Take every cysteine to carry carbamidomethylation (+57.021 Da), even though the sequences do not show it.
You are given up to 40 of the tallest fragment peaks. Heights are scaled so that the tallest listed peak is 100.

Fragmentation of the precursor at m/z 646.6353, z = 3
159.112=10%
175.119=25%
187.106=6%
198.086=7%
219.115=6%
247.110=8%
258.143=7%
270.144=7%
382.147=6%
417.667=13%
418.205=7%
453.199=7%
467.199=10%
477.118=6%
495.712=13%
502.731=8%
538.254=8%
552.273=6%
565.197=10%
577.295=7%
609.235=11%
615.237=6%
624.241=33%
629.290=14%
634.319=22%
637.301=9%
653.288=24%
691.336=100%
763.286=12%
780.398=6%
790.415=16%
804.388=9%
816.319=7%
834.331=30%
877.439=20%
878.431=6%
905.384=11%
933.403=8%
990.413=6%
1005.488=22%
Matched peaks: 577.295: y6 | 634.319: y7 | 691.336: y8 | 790.415: y9 | 877.439: y10 | 1005.488: y12 | 247.110: b2 | 763.286: b7 | 834.331: b8 | 933.403: b9 | 990.413: b10 | 258.143: y2-NH3 | 816.319: b8-H2O | 219.115: a2 | 159.112: int(SV-CO) | 187.106: int(SV)
Best candidate: M[+15.9949]VGESNEAVGASVGGGTSGQK
Match probability: 99%
Elemental formula: C76H128N24O33S | Explained intensity: 52% | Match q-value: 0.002

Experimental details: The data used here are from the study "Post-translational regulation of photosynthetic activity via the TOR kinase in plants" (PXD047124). Taxonomy: Nicotiana benthamiana. The sample: material: leaf; treatment: biotin labelling; time: 30 min; extract: streptavidin enrichment of biotinylated proteins. Proteins were proteolysed with trypsin. Tandem mass spectra were obtained on Q Exactive by means of HCD fragmentation.